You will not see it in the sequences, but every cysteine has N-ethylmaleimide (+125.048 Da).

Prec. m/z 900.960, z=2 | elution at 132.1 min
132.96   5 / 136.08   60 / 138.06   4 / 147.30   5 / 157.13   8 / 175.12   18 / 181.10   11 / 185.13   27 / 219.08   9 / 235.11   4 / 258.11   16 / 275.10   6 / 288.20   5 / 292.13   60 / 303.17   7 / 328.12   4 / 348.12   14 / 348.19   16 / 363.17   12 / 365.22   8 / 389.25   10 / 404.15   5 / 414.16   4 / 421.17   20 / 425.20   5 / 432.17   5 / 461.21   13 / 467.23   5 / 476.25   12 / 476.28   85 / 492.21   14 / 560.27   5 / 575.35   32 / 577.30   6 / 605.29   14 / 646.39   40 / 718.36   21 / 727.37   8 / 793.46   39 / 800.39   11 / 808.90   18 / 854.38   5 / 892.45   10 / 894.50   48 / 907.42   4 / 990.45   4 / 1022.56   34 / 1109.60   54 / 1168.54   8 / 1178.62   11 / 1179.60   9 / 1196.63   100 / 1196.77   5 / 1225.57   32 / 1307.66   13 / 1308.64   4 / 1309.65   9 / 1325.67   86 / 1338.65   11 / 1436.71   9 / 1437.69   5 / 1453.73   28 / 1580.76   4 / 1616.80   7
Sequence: IAYQESSQTFAVSTLR
Confidence: 0.99
Alternatives: n/a
Modifications: none
Elemental formula: C79H125N21O27
Monoisotopic mass: 1799.9054 Da
Cleavages seen: 14 of 15
Protein: DNA damage-binding protein 1 (pic, Q9XYZ5)
Residues: 723-738
Stretches of unproven order: I1-A2
Interpreted peaks: 175.12 y1, 288.20 y2, 389.25 y3, 476.28 y4, 575.35 y5, 646.39 y6, 793.46 y7, 894.50 y8, 1022.56 y9, 1109.60 y10, 1196.63 y11, 1325.67 y12, 1453.73 y13, 727.37 y13(2+), 1616.80 y14, 808.90 y14(2+), 185.13 b2, 348.19 b3, 476.25 b4, 605.29 b5, 907.42 b8, 1178.62 y11-18, 1179.60 y11-17, 1307.66 y12-18, 1308.64 y12-17, 1436.71 y13-17, 718.36 y13-18(2+), 800.39 y14-17(2+), 990.45 b9-18, 157.13 a2, 577.30 a5, 892.45 p-17(2+), 235.11 internal AY, 258.11 internal QE, 292.13 internal YQ, 363.17 internal AYQ, 421.17 internal YQE, 432.17 internal QESS, 492.21 internal AYQE, 136.08 imm(Y)

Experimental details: The sample was obtained from Drosophila melanogaster. The proteins were cleaved with trypsin. Instrument: Q Exactive Plus, HCD.